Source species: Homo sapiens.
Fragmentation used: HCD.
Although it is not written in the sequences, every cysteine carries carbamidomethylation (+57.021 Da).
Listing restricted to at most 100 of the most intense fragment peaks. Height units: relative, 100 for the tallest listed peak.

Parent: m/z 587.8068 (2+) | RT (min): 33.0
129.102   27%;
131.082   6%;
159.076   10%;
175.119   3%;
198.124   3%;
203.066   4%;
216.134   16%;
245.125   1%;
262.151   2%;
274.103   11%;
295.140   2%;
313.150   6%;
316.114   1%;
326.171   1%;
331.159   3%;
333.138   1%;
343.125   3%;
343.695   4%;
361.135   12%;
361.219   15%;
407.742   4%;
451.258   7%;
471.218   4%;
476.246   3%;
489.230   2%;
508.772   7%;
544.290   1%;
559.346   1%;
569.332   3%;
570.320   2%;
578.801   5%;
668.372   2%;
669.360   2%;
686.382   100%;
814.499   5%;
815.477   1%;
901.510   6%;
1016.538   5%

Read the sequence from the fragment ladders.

Precursor (2+) at m/z 587.8068: neutral mass 1173.599 Da.

y series, read from the C-terminus, starting from water plus a proton (19.018):
y1 175.119: +156.101 = R
y2 262.151: +87.032 = S
y3 361.219: +99.068 = V
y4 476.246: +115.027 = D
y6 686.382: +210.136 = a gap that fits L/I + P (order open)
y8 901.510: +215.128 = a gap that fits K + S (order open)
y9 1016.538: +115.028 = D
End of the y ladder to MH+: 158.07 = a gap that fits A + S, or G + T (order open)

b ions: N-terminus first, starting mass one proton (1.007):
b2 159.076: +158.069 = a gap that fits A + S, or G + T (order open)
b3 274.103: +115.027 = D
b4 361.135: +87.032 = S
b5 489.230: +128.095 = K

Together the steps give <158.069>DSK<210.136>DVSR, with each open stretch written as its mass.

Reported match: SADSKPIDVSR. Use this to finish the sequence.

SA accounts for the 158.069 gap (calc. 158.069).
PI accounts for the 210.136 gap (calc. 210.137).
Whole peptide: calculated 1173.599 Da, measured 1173.599.

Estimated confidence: very high
Fragment annotation: a2 at 131.082 | b2 at 159.076 | y1 at 175.119 | int SK-H2O at 198.124 | int DS at 203.066 | int SK at 216.134 | y2-NH3 at 245.125 | y2 at 262.151 | b3 at 274.103 | int DSK-H2O at 313.150 | int PID at 326.171 | int DSK at 331.159 | a4 at 333.138 | b4-H2O at 343.125 | y6++ at 343.695 | b4 at 361.135 | y3 at 361.219 | y7++ at 407.742 | y8++ at 451.258 | b5-H2O at 471.218 | y4 at 476.246 | b5 at 489.230 | y9++ at 508.772 | y10++ at 544.290 | p-H2O++ at 578.801 | y6-H2O at 668.372 | y6-NH3 at 669.360 | y6 at 686.382 | y8 at 901.510 | y9 at 1016.538